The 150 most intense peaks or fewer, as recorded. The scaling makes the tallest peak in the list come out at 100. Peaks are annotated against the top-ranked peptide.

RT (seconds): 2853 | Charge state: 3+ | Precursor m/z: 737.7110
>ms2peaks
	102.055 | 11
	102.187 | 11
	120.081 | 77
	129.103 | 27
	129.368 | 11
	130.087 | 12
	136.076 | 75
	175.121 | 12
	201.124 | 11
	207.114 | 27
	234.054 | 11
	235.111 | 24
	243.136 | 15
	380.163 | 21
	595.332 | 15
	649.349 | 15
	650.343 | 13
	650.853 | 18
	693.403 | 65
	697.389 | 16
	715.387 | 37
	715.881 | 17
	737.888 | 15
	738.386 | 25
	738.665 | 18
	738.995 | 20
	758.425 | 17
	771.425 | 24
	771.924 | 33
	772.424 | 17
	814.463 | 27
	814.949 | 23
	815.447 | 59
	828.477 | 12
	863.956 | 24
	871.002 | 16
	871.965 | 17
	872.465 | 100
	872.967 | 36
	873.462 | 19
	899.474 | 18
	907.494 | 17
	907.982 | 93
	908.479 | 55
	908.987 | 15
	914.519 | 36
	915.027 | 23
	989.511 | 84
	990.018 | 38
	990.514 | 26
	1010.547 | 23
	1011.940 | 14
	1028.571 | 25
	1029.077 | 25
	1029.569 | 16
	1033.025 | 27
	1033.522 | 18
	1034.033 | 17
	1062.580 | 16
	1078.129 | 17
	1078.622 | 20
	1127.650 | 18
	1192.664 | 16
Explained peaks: 175.121: y1, 771.425: y13++, 814.949: y14++, 871.965: y15++, 235.111: b2, 380.163: b3-H2O, 207.114: a2, 102.055: immonium E, 120.081: immonium F, 136.076: immonium Y, 771.924: y13++ M+1, 772.424: y13++ M+2
Hits:
- FSYANSLENIEEGLARLER (high)
Elemental formula: C96H151N27O33
Monoisotopic mass: 2210.0968 Da
Precursor mass error: +6.5 ppm
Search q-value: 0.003
Measured neutral mass: 2210.111 Da

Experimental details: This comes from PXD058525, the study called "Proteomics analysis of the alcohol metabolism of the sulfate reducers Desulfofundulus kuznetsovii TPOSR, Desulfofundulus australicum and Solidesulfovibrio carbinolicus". Experimental condition: material: cells; genotype: wild type; treatment: electron donor: methanol; dose: 20 mM; medium: sulfate basal medium with cobalt and vitamin B12; time: mid-exponential phase. Enzymatic digestion was performed using trypsin. Run on Orbitrap Exploris 480, fragmented with HCD.